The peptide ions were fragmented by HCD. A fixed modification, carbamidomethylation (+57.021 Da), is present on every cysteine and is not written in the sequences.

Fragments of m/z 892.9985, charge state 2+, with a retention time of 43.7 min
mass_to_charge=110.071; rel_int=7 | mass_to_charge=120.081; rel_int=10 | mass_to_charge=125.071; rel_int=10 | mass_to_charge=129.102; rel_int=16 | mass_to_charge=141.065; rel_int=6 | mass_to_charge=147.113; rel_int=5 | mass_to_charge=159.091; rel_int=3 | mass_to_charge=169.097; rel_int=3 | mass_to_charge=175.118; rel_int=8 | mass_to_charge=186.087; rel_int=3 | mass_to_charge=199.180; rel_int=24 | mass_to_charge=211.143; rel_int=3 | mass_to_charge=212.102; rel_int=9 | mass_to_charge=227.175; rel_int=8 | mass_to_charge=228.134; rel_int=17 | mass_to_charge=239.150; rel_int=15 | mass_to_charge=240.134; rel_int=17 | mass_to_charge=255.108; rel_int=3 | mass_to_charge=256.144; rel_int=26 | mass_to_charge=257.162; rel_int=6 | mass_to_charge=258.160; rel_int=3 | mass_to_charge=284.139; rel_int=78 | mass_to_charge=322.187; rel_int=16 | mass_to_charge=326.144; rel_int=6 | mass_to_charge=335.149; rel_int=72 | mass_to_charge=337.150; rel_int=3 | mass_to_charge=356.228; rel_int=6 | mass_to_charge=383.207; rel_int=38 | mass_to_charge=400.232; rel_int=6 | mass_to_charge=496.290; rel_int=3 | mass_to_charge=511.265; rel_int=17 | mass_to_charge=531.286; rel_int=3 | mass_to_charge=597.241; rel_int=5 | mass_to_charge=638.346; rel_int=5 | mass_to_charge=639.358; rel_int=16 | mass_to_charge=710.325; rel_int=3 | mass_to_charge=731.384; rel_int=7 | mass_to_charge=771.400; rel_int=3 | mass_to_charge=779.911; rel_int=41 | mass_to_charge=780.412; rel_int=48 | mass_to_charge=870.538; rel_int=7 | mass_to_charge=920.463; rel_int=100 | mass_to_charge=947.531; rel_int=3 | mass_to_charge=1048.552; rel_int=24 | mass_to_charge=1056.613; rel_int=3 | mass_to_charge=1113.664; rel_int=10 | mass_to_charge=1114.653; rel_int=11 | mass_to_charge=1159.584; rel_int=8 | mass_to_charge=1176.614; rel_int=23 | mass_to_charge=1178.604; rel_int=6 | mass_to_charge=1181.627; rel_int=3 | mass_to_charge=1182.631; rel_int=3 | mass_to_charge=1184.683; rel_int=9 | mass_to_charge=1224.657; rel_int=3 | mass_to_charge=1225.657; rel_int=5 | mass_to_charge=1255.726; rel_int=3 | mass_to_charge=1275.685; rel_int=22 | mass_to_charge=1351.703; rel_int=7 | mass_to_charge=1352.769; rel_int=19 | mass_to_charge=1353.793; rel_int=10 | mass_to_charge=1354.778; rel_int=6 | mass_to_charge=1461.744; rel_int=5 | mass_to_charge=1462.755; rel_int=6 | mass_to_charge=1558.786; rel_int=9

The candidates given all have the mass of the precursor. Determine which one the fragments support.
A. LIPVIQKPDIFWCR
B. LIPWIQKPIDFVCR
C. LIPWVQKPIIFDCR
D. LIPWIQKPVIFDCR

Pick C, LIPWVQKPIIFDCR.

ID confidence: 99%
Peak identities: 175.118 y1 +R; 335.149 y2 +C; 597.241 y4 +FD; 710.325 y5 +I; 920.463 y7 +PI; 1048.552 y8 +K; 1176.614 y9 +Q; 1275.685 y10 +V; 638.346 y10(2+); 731.384 y11(2+) +W; 779.911 y12(2+) +P; 227.175 b2 +LI; 1159.584 y9-17; 771.400 y12-17(2+); 199.180 a2; 211.143 int IP; 228.134 int VQ; 256.144 int PW-28; 284.139 int PW; 356.228 int VQK; 383.207 int PWV; 496.290 int IPWV; 511.265 int PWVQ; 639.358 int PWVQK; 120.081 Imm-F; 159.091 Imm-W; 780.412 y12(2+) M+1